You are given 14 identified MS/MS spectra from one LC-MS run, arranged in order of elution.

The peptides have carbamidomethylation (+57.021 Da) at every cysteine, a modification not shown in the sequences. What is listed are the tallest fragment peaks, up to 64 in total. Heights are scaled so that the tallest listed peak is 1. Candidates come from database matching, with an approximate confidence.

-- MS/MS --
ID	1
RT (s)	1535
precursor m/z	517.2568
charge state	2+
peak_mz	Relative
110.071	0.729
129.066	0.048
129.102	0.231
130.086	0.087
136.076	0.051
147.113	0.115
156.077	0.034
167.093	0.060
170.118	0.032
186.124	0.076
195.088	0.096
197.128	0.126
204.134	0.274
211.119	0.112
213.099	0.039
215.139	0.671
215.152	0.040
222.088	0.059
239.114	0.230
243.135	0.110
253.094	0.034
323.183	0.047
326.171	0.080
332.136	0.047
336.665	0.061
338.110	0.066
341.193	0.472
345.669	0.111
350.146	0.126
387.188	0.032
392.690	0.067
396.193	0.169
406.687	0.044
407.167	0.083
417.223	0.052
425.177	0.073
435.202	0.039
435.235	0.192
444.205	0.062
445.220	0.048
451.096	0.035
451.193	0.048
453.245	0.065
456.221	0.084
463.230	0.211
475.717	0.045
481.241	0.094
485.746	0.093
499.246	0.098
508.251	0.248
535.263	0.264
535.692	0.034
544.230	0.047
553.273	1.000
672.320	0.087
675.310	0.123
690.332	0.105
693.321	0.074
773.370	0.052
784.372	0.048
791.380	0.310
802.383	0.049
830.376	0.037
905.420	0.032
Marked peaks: 110.071 [imm. H]; 129.102 [y1-H2O]; 130.086 [y1-NH3]; 147.113 [y1]; 167.093 [internal HG-CO]; 186.124 [y2-H2O]; 195.088 [internal HG]; 204.134 [y2]; 211.119 [internal TH-CO]; 215.139 [a2]; 239.114 [internal TH]; 243.135 [b2]; 253.094 [internal DH]; 323.183 [y3-H2O]; 326.171 [b3-H2O]; 336.665 [y6-H2O++]; 341.193 [y3]; 345.669 [y6++]; 350.146 [internal HPD]; 387.188 [y7-H2O++]; 396.193 [y7++]; 406.687 [b7-H2O++]; 407.167 [internal PDHG]; 435.202 [b8-H2O++]; 444.205 [b8++]; 451.193 [internal THPD]; 453.245 [a4]; 456.221 [y4]; 463.230 [b4-H2O]; 481.241 [b4]; 508.251 [parent-H2O++]; 535.263 [y5-H2O]; 553.273 [y5]; 672.320 [y6-H2O]; 675.310 [b6-H2O]; 690.332 [y6]; 693.321 [b6]; 773.370 [y7-H2O]; 791.380 [y7]; 802.383 [a7]; 830.376 [b7]
Match: EITHPDHGK
Certainty: 99%
Competing matches: none
Theoretical neutral mass: 1032.4989 Da; From protein: Translation initiation factor IF-3 (infC, A0A857DKL9); Species: Dehalobacter restrictus

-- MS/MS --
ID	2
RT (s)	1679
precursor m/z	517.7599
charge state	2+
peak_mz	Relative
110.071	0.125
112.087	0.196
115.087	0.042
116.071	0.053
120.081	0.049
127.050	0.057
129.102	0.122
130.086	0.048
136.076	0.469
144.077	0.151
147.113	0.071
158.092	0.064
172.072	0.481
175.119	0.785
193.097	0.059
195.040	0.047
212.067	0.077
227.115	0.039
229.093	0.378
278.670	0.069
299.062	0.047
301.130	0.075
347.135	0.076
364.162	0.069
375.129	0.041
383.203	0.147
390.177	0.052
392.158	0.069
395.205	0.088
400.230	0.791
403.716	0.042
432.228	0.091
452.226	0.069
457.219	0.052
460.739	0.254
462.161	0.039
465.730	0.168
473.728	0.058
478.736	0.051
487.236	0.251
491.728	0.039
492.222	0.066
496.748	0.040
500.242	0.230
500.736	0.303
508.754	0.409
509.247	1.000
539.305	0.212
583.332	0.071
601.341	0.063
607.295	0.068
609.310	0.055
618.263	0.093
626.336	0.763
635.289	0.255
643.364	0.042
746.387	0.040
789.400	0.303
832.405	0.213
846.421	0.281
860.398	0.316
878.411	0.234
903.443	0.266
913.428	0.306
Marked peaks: 112.087 [imm. R-NH3]; 136.076 [imm. Y]; 144.077 [a2]; 158.092 [y1-NH3]; 172.072 [b2]; 175.119 [y1]; 212.067 [b3-NH3]; 229.093 [b3]; 278.670 [y4++]; 364.162 [a4]; 375.129 [b4-NH3]; 383.203 [y3-NH3]; 392.158 [b4]; 395.205 [y6-NH3++]; 400.230 [y3]; 403.716 [y6++]; 432.228 [y7++]; 452.226 [y8-NH3++]; 460.739 [y8++]; 462.161 [b5-NH3]; 508.754 [parent-H2O++]; 509.247 [parent-NH3++]; 539.305 [y4-NH3]; 607.295 [a6]; 618.263 [b6-NH3]; 626.336 [y5-NH3]; 635.289 [b6]; 643.364 [y5]; 789.400 [y6-NH3]; 832.405 [a8]; 846.421 [y7-NH3]; 860.398 [b8]; 903.443 [y8-NH3]
Match: NGGYSRPQR
Certainty: 99%
Competing matches: none
Theoretical neutral mass: 1033.5053 Da; From protein: Zinc-binding protein (GQ588_13545, A0A857DJQ1); Species: Dehalobacter restrictus

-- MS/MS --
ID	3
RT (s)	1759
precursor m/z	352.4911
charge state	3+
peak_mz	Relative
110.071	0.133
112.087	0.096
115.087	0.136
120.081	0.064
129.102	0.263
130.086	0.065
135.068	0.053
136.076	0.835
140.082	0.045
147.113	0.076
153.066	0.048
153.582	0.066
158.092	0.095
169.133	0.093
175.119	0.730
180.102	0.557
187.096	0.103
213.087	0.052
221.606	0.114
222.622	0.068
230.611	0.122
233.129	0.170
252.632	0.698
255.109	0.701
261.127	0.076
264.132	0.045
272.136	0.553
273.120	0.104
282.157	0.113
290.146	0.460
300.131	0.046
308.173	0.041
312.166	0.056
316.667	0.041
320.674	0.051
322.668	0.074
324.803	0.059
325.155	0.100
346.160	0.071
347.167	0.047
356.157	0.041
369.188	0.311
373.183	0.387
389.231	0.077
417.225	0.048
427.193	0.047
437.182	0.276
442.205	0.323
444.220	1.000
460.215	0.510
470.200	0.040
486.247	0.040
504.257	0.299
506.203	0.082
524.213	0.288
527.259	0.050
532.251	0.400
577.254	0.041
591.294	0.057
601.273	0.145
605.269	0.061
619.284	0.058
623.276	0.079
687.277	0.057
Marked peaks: 112.087 [imm. R-NH3]; 136.076 [imm. Y]; 158.092 [y1-NH3]; 175.119 [y1]; 255.109 [b2-NH3]; 272.136 [b2]; 273.120 [y2-NH3]; 290.146 [y2]; 369.188 [b3]; 373.183 [y3-CH4SO]; 417.225 [internal RPY]; 437.182 [y3]; 460.215 [y4-CH4SO]; 504.257 [a4]; 506.203 [y4-H2O]; 524.213 [y4]; 532.251 [b4]; 601.273 [b5-H2O]; 619.284 [b5]; 623.276 [y5-CH4SO]; 687.277 [y5]
Match: DRPYSM(ox)DR
Certainty: 99%
Competing matches: none
Theoretical neutral mass: 1054.4502 Da; From protein: Argininosuccinate synthase (argG, A0A857DFM7); Species: Dehalobacter restrictus

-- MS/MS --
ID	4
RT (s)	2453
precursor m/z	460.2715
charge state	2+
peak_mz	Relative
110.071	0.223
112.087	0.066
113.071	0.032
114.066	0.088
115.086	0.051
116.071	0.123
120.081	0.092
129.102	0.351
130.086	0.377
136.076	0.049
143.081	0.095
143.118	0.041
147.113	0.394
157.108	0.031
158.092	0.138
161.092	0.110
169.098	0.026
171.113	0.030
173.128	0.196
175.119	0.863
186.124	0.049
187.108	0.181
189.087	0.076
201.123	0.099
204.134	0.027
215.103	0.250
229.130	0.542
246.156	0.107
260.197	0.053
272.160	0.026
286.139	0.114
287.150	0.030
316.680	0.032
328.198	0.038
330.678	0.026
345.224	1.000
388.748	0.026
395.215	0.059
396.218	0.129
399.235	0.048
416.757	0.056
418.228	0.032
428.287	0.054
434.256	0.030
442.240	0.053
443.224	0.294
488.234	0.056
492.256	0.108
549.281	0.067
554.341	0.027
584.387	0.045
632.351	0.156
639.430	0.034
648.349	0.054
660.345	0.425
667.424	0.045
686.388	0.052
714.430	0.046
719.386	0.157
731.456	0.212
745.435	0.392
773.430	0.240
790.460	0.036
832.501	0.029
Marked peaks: 112.087 [imm. R-NH3]; 120.081 [imm. F]; 129.102 [y1-H2O]; 130.086 [y1-NH3]; 147.113 [y1]; 161.092 [a2]; 189.087 [b2]; 260.197 [y2]; 330.678 [b6++]; 416.757 [y7++]; 428.287 [y4]; 492.256 [b4]; 584.387 [y5]; 632.351 [a6]; 660.345 [b6]; 714.430 [y6-NH3]; 731.456 [y6]; 745.435 [a7]; 773.430 [b7]; 832.501 [y7]
Match: STFRPAIK
Certainty: 99%
Competing matches: none
Theoretical neutral mass: 918.5287 Da; From protein: Phosphoribosylformylglycinamidine synthase (GQ588_13925, A0A857DLQ6); Species: Dehalobacter restrictus

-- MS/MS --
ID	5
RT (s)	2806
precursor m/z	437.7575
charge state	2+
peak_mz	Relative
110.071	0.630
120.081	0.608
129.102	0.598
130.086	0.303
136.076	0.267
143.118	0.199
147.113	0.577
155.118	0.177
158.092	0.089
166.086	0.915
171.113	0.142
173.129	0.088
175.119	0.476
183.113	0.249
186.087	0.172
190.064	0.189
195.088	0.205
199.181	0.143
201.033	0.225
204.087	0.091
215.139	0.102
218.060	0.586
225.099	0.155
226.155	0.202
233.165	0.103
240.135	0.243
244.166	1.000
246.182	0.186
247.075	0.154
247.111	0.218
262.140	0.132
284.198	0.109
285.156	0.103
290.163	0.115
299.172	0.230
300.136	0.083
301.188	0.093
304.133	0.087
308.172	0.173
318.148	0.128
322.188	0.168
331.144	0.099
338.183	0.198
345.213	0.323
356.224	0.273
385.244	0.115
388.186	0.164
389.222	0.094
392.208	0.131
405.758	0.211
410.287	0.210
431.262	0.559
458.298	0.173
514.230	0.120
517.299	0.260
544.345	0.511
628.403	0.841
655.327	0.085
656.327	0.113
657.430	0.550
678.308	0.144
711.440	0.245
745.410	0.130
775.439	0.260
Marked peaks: 129.102 [y1-H2O]; 130.086 [y1-NH3]; 147.113 [y1]; 183.113 [b2-CH4SO]; 226.155 [y2-H2O]; 240.135 [b3-CH4SO]; 244.166 [y2]; 247.111 [b2]; 284.198 [internal GII]; 304.133 [b3]; 318.148 [internal M(ox)GI]; 345.213 [y3]; 385.244 [internal GIIT]; 405.758 [parent-CH4SO++]; 458.298 [y4]; 628.403 [y6]; 711.440 [y7-CH4SO]; 775.439 [y7]
Match: VM(ox)GIITPK
Certainty: 99%
Competing matches: none
Theoretical neutral mass: 873.4994 Da; From protein: GatB/YqeY domain-containing protein (GQ588_03295, A0A857DHP2); Species: Dehalobacter restrictus
Apparently also in the isolation window: GCLIGQVK, 2+, precursor 437.74. Ions: 218.060 [b2]; 246.182 [y2]; 331.144 [b3]; 431.262 [y4]; 544.345 [y5]; 657.430 [y6]

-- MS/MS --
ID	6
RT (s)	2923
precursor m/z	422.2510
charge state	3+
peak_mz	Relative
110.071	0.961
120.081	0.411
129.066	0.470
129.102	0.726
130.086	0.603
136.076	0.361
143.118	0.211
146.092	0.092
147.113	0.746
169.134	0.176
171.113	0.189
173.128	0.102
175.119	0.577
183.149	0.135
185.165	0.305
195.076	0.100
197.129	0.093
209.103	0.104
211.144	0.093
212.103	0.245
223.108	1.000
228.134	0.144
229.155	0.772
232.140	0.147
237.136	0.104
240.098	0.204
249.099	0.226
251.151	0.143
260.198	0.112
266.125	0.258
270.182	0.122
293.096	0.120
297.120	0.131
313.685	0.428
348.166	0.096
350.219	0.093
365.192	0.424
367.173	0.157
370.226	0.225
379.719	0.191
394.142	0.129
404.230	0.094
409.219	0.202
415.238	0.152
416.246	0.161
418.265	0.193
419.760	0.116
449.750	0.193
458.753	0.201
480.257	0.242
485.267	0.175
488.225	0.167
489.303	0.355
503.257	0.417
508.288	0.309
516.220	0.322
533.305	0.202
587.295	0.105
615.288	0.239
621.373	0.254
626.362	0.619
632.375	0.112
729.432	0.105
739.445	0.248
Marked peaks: 110.071 [imm. H]; 129.102 [y1-H2O]; 130.086 [y1-NH3]; 147.113 [y1]; 240.098 [b2-NH3]; 260.198 [y2]; 270.182 [internal GLV]; 297.120 [b3-NH3]; 313.685 [y6++]; 350.219 [internal VIH]; 367.173 [internal HASA]; 370.226 [y7++]; 379.719 [b7-H2O++]; 409.219 [b4-H2O]; 415.238 [b8-H2O++]; 416.246 [parent-H2O+++]; 418.265 [y4]; 419.760 [y8++]; 458.753 [b9-H2O++]; 489.303 [y5]; 508.288 [b5-H2O]; 621.373 [b6-H2O]; 626.362 [y6]; 739.445 [y7]
Match: QQGLVIHASAIK
Certainty: 99%
Competing matches: none
Theoretical neutral mass: 1263.7299 Da; From protein: SynChlorMet cassette protein ScmC (GQ588_09885, A0A857DK90); Species: Dehalobacter restrictus

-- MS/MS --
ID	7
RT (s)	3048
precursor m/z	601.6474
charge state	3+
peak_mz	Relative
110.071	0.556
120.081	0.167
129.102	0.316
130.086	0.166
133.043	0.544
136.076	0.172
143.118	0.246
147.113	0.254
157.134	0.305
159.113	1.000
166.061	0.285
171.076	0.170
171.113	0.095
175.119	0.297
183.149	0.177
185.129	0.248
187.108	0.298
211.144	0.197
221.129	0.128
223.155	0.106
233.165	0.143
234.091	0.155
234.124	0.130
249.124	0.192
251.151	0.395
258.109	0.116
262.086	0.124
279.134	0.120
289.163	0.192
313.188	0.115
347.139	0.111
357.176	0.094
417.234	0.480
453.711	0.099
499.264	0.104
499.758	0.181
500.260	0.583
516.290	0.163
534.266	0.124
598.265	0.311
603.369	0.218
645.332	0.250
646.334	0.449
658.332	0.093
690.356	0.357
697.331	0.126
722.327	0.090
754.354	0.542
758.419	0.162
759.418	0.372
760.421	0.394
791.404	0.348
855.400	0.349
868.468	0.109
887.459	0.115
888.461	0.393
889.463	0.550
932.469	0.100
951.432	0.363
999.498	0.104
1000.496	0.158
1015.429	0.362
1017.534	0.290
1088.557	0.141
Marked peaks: 110.071 [imm. H]; 120.081 [imm. F]; 129.102 [y1-H2O]; 130.086 [y1-NH3]; 136.076 [imm. Y]; 147.113 [y1]; 223.155 [a2]; 251.151 [b2]; 499.264 [b4]; 658.332 [y5-CH4SO]; 722.327 [y5]; 868.468 [y7-CH4SO]; 932.469 [y7]
Match: IHTFIATSPIHM(ox)QYK
Certainty: 90%
Competing matches: none
Theoretical neutral mass: 1801.9185 Da; From protein: 2-isopropylmalate synthase (leuA, A0A857DJY6); Species: Dehalobacter restrictus
Apparently also in the isolation window: LAQEIENLGGR, 2+, precursor 600.32. Ions: 175.119 [y1]; 185.129 [b2]; 289.163 [y3]; 313.188 [b3]; 516.290 [y5]; 645.332 [y6]; 758.419 [y7]; 887.459 [y8]

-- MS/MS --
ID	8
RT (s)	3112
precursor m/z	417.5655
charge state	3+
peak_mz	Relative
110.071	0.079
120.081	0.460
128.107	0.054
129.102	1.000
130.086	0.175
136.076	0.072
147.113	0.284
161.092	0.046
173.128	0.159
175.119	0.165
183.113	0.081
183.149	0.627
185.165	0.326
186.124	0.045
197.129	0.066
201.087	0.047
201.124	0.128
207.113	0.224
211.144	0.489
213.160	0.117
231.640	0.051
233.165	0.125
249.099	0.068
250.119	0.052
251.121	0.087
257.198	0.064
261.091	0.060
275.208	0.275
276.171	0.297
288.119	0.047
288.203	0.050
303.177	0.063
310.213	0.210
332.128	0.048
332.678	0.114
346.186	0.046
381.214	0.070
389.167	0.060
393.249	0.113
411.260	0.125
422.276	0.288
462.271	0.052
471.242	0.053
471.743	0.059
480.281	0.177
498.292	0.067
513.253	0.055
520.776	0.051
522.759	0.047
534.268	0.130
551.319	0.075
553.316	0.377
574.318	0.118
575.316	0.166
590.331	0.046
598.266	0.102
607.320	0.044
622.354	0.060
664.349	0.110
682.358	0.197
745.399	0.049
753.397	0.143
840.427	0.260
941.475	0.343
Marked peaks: 120.081 [imm. F]; 129.102 [y1-H2O]; 130.086 [y1-NH3]; 147.113 [y1]; 173.128 [internal VT-CO]; 183.113 [internal VT-H2O]; 183.149 [a2]; 185.165 [internal LV-CO]; 201.087 [internal AE]; 201.124 [internal VT]; 211.144 [b2]; 213.160 [internal LV]; 257.198 [y2-H2O]; 261.091 [internal EM]; 275.208 [y2]; 276.171 [internal FK]; 288.119 [internal SAE]; 310.213 [b3]; 332.128 [internal AEM]; 332.678 [y5-H2O++]; 389.167 [internal TSAE]; 393.249 [b4-H2O]; 411.260 [b4]; 422.276 [y3]; 471.242 [y8++]; 471.743 [y8++ M+1]; 480.281 [b5-H2O]; 498.292 [b5]; 520.776 [y9++]; 551.319 [b6-H2O]; 553.316 [y4]; 664.349 [y5-H2O]; 682.358 [y5]; 753.397 [y6]; 840.427 [y7]; 941.475 [y8]
Match: PLVTSAEMFKK
Certainty: 99%
Competing matches: none
Theoretical neutral mass: 1249.6740 Da; From protein: Class II fructose-1,6-bisphosphate aldolase (fba, A0A857DMQ4); Species: Dehalobacter restrictus

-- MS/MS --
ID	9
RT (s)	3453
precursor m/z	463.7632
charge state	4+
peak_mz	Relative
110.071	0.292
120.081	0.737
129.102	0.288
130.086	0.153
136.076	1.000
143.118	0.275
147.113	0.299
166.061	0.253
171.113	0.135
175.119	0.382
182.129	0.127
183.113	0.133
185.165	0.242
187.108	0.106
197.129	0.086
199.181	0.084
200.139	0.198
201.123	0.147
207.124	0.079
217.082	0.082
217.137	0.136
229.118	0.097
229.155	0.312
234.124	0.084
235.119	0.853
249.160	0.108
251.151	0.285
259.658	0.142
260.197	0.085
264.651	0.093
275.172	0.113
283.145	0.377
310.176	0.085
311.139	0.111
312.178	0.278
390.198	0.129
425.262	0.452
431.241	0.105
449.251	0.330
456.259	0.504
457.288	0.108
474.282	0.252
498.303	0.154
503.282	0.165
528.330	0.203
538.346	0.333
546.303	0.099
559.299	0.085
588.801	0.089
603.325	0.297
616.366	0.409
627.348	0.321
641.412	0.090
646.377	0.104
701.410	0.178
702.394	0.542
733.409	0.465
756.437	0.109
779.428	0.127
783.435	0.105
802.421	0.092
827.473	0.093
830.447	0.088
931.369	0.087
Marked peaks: 129.102 [y1-H2O]; 130.086 [y1-NH3]; 147.113 [y1]; 457.288 [y4]; 498.303 [b4]; 528.330 [y5]; 627.348 [b5]; 641.412 [y6]; 756.437 [y7]; 783.435 [b7]; 827.473 [y8]
Match: IRLDEVGIEADIAGRPK
Certainty: 90%
Competing matches: none
Theoretical neutral mass: 1851.0214 Da; From protein: GTP diphosphokinase (GQ588_08920, A0A857DK40); Species: Dehalobacter restrictus
Apparently also in the isolation window: FYIIDAGK, 2+, precursor 463.75. Ions: 275.172 [y3]; 311.139 [b2]; 390.198 [y4]; 503.282 [y5]; 616.366 [y6]; 779.428 [y7]

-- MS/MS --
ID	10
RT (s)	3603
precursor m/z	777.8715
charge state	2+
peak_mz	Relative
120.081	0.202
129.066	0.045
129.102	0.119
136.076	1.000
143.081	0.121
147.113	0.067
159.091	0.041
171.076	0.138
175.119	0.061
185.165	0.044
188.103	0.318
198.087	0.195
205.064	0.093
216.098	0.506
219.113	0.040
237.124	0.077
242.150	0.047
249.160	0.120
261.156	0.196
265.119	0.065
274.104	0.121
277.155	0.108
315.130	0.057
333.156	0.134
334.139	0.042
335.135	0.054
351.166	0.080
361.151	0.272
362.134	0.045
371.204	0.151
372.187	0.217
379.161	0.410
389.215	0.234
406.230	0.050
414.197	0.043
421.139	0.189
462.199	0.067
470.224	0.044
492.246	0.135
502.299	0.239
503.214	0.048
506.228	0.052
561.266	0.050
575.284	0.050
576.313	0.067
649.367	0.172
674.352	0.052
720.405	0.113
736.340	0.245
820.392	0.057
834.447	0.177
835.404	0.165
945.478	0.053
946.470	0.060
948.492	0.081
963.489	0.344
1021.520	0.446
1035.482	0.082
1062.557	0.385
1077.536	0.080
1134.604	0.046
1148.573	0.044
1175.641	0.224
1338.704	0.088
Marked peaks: 120.081 [imm. F]; 129.102 [y1-H2O]; 147.113 [y1]; 274.104 [b3]; 406.230 [y4]; 421.139 [b4]; 470.224 [b5-CH4SO]; 1021.520 [y9]; 1134.604 [y10]
Match: SEGM(ox)IPFEELSATK
Certainty: 90%
Competing matches: none
Theoretical neutral mass: 1553.7283 Da; From protein: 4-hydroxy-3-methylbut-2-enyl diphosphate reductase (ispH, A0A857DK34); Species: Dehalobacter restrictus
Apparently also in the isolation window: NTYLVENAFIQNK, 2+, precursor 777.40. Ions: 216.098 [b2]; 261.156 [y2]; 379.161 [b3]; 389.215 [y3]; 492.246 [b4]; 502.299 [y4]; 649.367 [y5]; 720.405 [y6]; 834.447 [y7]; 963.489 [y8]; 1062.557 [y9]; 1175.641 [y10]; 1338.704 [y11]

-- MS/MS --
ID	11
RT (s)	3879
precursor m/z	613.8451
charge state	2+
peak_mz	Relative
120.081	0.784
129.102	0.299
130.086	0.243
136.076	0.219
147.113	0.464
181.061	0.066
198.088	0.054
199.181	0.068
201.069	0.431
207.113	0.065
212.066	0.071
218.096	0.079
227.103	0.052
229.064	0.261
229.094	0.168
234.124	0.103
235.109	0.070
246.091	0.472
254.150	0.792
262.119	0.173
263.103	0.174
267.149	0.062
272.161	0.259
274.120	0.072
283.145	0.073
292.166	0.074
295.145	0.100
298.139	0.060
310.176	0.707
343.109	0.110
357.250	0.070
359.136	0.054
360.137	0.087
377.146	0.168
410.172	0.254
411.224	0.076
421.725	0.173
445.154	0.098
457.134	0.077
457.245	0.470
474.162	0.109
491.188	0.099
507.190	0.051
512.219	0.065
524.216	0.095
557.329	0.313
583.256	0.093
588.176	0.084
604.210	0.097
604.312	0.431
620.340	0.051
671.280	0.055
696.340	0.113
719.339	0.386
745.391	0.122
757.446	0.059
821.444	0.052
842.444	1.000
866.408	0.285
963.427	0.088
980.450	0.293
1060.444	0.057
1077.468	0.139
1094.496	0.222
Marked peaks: 129.102 [y1-H2O]; 130.086 [y1-NH3]; 147.113 [y1]; 254.150 [b3-H2O]; 272.161 [b3]; 298.139 [internal PEA]; 411.224 [internal PEAL]; 421.725 [y8++]; 512.219 [internal PGMPE]; 557.329 [y5]; 583.256 [internal PGMPEA]; 745.391 [y7]; 842.444 [y8]
Match: ASLIPGMPEALK
Certainty: 90%
Competing matches: none
Theoretical neutral mass: 1225.6740 Da; From protein: Homoserine kinase (thrB, A0A857DKY1); Species: Dehalobacter restrictus
Apparently also in the isolation window: MNNFDFFYK, 2+, precursor 613.27. Ions: 246.091 [b2]; 310.176 [y2]; 457.245 [y3]; 604.312 [y4]; 719.339 [y5]; 866.408 [y6]; 980.450 [y7]; 1094.496 [y8]

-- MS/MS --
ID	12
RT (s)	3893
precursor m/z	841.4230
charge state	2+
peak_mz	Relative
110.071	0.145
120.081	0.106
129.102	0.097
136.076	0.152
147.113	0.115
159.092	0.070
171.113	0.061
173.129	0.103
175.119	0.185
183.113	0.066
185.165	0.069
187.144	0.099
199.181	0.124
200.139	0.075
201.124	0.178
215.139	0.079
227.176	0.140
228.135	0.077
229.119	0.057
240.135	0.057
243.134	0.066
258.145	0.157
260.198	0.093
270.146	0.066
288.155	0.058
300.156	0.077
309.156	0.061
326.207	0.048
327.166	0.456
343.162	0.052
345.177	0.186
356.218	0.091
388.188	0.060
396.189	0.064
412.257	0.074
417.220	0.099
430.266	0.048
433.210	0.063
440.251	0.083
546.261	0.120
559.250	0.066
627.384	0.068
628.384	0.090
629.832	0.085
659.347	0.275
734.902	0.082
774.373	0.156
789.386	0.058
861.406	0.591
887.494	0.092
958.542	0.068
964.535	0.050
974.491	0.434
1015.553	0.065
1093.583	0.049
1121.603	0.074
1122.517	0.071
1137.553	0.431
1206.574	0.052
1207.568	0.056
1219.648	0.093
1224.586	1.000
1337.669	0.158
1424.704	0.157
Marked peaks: 136.076 [imm. Y]; 171.113 [internal GI]; 173.129 [internal IS-CO]; 175.119 [y1]; 183.113 [internal IS-H2O]; 201.124 [internal IS]; 215.139 [internal IE-CO]; 229.119 [internal DI]; 240.135 [b3-H2O]; 243.134 [internal IE]; 258.145 [b3]; 270.146 [internal SIS-H2O]; 288.155 [internal SIS]; 327.166 [b4-H2O]; 345.177 [b4]; 417.220 [y3]; 440.251 [b5-H2O]; 546.261 [y4]; 659.347 [y5]; 774.373 [y6]; 861.406 [y7]; 974.491 [y8]; 1137.553 [y9]; 1206.574 [y10-H2O]; 1207.568 [y10-NH3]; 1224.586 [y10]; 1337.669 [y11]; 1424.704 [y12]
Match: SGISISYLSDIEQNR
Certainty: 99%
Competing matches: none
Theoretical neutral mass: 1680.8319 Da; From protein: Helix-turn-helix domain-containing protein (GQ588_00745, A0A857DFM1); Species: Dehalobacter restrictus

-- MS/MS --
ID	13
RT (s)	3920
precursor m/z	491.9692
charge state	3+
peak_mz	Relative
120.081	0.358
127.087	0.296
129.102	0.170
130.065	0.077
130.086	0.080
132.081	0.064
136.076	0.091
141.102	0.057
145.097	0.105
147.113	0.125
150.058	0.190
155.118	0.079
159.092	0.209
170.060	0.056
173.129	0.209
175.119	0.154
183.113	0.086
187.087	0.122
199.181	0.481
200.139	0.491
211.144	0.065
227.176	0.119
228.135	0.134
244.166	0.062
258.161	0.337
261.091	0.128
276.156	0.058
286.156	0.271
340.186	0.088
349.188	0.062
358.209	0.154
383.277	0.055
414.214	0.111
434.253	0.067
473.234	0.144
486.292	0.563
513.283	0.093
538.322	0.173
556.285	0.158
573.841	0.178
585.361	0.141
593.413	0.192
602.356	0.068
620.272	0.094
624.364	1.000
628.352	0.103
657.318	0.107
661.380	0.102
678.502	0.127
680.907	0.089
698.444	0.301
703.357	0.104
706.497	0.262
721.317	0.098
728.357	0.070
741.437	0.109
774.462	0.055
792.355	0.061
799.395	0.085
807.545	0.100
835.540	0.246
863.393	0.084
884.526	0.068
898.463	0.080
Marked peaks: 120.081 [imm. F]; 175.119 [y1]; 199.181 [a2]; 227.176 [b2]; 486.292 [parent-NH3+++]; 538.322 [y9++]; 573.841 [y10++]; 624.364 [y11++]; 628.352 [y5-NH3]; 680.907 [y12++]; 741.437 [y6-NH3]
Match: LITAGFILSQVRR
Certainty: 90%
Competing matches: none
Theoretical neutral mass: 1472.8827 Da; From protein: Trk system potassium uptake protein TrkA (trkA, A0A857DJZ2); Species: Dehalobacter restrictus

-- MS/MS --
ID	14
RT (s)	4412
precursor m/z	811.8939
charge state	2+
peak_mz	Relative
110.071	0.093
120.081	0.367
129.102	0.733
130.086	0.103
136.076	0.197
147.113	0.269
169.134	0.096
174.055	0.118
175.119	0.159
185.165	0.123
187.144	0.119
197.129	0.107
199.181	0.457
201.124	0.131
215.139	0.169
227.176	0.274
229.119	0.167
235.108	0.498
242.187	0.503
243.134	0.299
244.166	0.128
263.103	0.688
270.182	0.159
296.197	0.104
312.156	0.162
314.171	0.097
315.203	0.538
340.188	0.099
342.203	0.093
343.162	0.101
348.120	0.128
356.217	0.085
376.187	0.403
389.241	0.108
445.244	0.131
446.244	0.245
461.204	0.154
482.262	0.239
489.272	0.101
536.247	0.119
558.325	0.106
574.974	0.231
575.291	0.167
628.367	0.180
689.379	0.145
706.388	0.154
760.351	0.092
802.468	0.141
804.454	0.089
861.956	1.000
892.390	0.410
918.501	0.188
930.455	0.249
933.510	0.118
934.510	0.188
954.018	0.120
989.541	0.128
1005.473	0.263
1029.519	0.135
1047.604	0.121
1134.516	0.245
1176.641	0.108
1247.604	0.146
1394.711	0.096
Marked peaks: 120.081 [imm. F]; 129.102 [y1-H2O]; 130.086 [y1-NH3]; 147.113 [y1]; 201.124 [y2-NH3]; 235.108 [a2]; 263.103 [b2]; 315.203 [y3]; 356.217 [internal LLE]; 376.187 [b3]; 446.244 [y4]; 489.272 [b4]; 575.291 [y5]; 892.390 [y8]; 1005.473 [y9]; 1134.516 [y10]; 1247.604 [y11]
Match: DFLLEIGMEEMPAK
Certainty: 99%
Competing matches: none
Theoretical neutral mass: 1621.7732 Da; From protein: Glycine--tRNA ligase beta subunit (glyS, A0A857DGK3); Species: Dehalobacter restrictus

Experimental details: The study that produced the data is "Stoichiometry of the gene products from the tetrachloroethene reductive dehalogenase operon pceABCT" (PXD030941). The sample is from Dehalobacter restrictus. enzyme=trypsin. Which instrument and fragmentation? Orbitrap Exploris 480 and HCD.